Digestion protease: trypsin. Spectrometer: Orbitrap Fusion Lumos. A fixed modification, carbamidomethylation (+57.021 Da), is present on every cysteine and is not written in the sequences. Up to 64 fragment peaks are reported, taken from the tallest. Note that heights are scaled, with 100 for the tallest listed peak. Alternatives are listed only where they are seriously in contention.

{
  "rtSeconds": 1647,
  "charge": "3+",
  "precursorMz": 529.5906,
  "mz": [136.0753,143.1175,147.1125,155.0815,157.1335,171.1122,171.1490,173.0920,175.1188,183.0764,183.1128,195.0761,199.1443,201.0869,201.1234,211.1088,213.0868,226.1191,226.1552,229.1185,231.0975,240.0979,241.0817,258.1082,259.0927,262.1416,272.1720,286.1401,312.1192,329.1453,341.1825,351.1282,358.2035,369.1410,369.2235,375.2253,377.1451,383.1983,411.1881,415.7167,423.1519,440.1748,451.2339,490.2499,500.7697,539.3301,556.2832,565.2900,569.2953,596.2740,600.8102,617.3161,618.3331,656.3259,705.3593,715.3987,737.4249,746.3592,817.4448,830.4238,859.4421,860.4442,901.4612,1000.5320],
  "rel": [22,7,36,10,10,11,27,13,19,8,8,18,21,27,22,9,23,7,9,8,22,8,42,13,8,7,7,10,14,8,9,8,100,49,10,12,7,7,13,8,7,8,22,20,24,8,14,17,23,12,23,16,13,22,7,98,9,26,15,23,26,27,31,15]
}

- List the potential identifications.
  EEQAEVADPKDLDK 99%

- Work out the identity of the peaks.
  143.1175 internal VA-CO
147.1125 y1
171.1122 internal VA
173.0920 internal AE-CO
183.0764 internal AE-H2O
201.0869 internal AE
201.1234 internal EV-CO
211.1088 internal EV-H2O
213.0868 internal DP
226.1552 internal PK
229.1185 internal EV
231.0975 a2
240.0979 internal EQ-H2O
241.0817 b2-H2O
258.1082 internal EQ
259.0927 b2
262.1416 y2
286.1401 internal VAD
329.1453 internal EQA
341.1825 internal DPK
358.2035 y6^2
369.1410 b3-H2O
375.2253 y3
415.7167 y7^2
440.1748 b4-H2O
451.2339 y8^2
490.2499 y4
500.7697 y9^2
556.2832 y10-H2O^2
565.2900 y10^2
569.2953 internal PKDLD
600.8102 y11^2
656.3259 y12-NH3^2
715.3987 y6
830.4238 y7
901.4612 y8
1000.5320 y9

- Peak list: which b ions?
  b2.